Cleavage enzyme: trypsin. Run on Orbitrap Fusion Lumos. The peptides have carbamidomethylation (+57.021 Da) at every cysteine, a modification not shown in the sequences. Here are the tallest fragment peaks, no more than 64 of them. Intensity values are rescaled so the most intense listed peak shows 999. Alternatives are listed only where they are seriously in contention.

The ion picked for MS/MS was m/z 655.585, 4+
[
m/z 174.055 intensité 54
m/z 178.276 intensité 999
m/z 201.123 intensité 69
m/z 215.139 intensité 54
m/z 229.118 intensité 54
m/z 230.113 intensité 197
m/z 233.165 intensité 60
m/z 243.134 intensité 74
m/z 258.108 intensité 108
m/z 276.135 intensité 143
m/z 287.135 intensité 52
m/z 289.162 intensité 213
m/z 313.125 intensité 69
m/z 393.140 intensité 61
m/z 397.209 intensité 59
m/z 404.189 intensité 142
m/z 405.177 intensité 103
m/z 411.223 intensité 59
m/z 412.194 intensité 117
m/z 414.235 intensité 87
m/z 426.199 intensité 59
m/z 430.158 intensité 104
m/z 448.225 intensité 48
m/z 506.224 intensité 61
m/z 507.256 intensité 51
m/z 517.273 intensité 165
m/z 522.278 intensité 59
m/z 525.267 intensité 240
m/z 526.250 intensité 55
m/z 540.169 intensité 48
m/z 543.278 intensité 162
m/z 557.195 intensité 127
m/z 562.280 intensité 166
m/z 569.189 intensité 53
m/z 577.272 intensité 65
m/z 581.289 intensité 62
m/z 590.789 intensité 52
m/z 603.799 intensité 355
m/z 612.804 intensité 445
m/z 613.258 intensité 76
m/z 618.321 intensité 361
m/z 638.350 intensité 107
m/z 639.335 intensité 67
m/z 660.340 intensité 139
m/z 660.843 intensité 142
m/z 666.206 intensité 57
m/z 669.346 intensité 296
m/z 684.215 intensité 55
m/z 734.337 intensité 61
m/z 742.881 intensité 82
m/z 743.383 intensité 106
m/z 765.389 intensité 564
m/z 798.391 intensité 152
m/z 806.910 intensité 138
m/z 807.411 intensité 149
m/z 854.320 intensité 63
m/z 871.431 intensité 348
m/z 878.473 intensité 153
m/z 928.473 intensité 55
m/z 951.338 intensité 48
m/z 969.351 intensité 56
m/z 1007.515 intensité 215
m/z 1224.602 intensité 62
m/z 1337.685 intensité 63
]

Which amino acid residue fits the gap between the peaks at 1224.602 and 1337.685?
The spacing comes out at 113.083. That corresponds to leucine or isoleucine (L/I), residue mass 113.084.

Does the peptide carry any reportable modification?
No modifications to list.

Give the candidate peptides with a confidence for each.
DRLHFEPIDTIFQELFTLDNR
ID confidence: confident

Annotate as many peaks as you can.
y_2	289.162
y_3	404.189
y_4	517.273
y_5	618.321
y_6	765.389
y_7	878.473
y_8	1007.515
b_4	522.278
b_5	669.346
b_6	798.391
b_7^2	448.225
b_9^2	562.280
b_10	1224.602
b_10^2	612.804
b_11	1337.685
b_12^2	742.881
b_13^2	806.910
b_14^2	871.431
b_14^3	581.289
b_10-H2O^2	603.799
b_11-H2O^2	660.340
internal ID-CO	201.123
internal TI	215.139
internal ID	229.118
internal QE-CO	230.113
internal EL	243.134
internal QE	258.108
internal FQ	276.135
internal FQE	405.177
b_11-H2O^2 13C	660.843
b_12^2 13C	743.383
b_13^2 13C	807.411

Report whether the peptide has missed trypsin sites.
1, on the C-terminal side of R2.

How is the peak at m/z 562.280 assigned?
The ion at m/z 562.280 is b_9^2, corresponding to the first 9 residues (DRLHFEPID), charge 2+.

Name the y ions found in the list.
y2, y3, y4, y5, y6, y7 and y8.

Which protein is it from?
Origin recognition complex subunit 3 (ORC3, P54790), residues 451 to 471.